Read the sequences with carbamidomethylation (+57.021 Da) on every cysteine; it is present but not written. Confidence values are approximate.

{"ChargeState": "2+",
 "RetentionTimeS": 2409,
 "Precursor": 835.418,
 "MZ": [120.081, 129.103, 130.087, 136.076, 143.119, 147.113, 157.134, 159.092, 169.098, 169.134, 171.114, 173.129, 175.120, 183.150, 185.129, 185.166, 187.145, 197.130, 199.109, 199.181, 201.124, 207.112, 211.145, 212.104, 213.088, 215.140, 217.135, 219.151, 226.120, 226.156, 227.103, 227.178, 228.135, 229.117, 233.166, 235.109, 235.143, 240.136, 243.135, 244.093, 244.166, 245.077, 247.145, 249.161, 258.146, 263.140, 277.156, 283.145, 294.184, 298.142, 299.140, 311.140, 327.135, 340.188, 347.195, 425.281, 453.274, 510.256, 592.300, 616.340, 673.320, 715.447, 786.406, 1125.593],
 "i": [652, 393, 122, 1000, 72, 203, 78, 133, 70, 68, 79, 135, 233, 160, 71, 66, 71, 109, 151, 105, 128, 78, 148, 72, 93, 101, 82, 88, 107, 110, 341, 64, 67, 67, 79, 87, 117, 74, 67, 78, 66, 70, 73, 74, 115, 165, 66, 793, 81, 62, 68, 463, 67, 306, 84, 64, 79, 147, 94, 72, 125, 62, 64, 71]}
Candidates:
#1 YFYAPELLYYAEK | firm
Mods: none
Formula: C84H112N14O22
Calculated monoisotopic mass: 1668.8076 Da
Cleavages seen: 7 of 12
Stretches of unproven order: Y1-F2, Y3-A4, P5-L7, A11-E12
Ion assignments: 147.113 is y1 | 347.195 is y3 | 510.256 is y4 | 673.320 is y5 | 786.406 is y6 | 1125.593 is y9 | 311.140 is b2 | 129.103 is y1-18 | 130.087 is y1-17 | 258.146 is y2-18 | 283.145 is a2 | 169.098 is internal AP | 199.109 is internal PE-28 | 199.181 is internal LL-28 | 207.112 is internal YA-28 | 215.140 is internal EL-28 | 227.103 is internal PE | 227.178 is internal LL | 235.109 is internal YA | 243.135 is internal EL | 249.161 is internal LY-28 | 277.156 is internal LY | 298.142 is internal APE | 299.140 is internal YY-28 | 327.135 is internal YY | 340.188 is internal PEL | 453.274 is internal PELL | 616.340 is internal PELLY | 120.081 is imm(F) | 136.076 is imm(Y)

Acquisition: Species listed for the study: Rattus norvegicus and Cavia porcellus. Peptides were generated by digestion with trypsin. Mass spectrometer Q Exactive, fragmentation HCD.